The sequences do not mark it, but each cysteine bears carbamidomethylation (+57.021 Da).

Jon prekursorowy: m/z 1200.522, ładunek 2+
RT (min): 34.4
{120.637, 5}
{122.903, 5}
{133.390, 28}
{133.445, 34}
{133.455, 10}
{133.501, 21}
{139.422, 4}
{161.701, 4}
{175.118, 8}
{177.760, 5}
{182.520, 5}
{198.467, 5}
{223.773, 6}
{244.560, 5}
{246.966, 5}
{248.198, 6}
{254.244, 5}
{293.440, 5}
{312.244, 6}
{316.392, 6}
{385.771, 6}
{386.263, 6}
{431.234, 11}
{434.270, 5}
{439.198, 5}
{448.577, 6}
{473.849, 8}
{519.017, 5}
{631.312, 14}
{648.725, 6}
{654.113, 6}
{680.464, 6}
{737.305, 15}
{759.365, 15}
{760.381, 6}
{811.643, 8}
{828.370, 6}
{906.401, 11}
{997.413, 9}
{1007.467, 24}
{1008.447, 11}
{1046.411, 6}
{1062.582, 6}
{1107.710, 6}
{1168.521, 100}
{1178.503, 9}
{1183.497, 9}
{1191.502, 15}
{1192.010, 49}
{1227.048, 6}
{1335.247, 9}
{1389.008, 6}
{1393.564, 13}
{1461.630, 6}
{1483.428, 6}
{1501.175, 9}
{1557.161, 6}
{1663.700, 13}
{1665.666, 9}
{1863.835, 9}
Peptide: YKDSNEGEQNEVTM(ox)GAAEQQR
Estimated probability: 90%
Also possible: none
Explained intensity: 46% | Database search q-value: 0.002 | Protein match: Pre-mRNA-splicing factor ATP-dependent RNA helicase-like protein cdc28 (cdc28, Q10752) | Residues: 328-348 | Species: Schizosaccharomyces pombe | Observed mass: 2399.029 Da
Peak assignments: 175.118 y1 | 431.234 y3 | 631.312 y5 | 759.365 y7 | 906.401 y8 | 1007.467 y9 | 1663.700 y15 | 997.413 y18 2+ | 737.305 b6 | 1393.564 b12 | 1046.411 y19-NH3 2+ | 1168.521 precursor-CH4SO 2+ | 1191.502 precursor-H2O 2+ | 1192.010 precursor-NH3 2+

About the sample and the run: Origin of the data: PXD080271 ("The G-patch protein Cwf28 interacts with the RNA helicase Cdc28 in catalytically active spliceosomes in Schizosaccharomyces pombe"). Organism(s): Schizosaccharomyces pombe. The digestion used trypsin. Note that the data were acquired on LTQ Orbitrap Elite with HCD fragmentation.